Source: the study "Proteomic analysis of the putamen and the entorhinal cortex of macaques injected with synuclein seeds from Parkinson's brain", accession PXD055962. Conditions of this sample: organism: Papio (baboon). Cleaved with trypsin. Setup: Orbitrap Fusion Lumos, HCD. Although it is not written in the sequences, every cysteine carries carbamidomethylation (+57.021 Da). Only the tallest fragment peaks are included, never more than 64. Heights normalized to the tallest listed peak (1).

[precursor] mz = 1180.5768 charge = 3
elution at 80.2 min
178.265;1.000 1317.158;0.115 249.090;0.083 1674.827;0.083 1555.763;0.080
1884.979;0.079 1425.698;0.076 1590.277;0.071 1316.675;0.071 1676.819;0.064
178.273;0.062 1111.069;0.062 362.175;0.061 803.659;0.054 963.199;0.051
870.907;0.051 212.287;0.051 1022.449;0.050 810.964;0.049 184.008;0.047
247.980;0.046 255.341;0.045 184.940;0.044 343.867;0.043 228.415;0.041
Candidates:
  M(+15.99)TIAGTTDTPTDVTPHPIPSEEDINFILNEVR (confidence 60%)
Neutral mass: 3538.709 Da
Fragment assignments: 1674.83 is y14, 1884.98 is y16, 1316.68 is y23 2+, 249.09 is b2, 362.18 is b3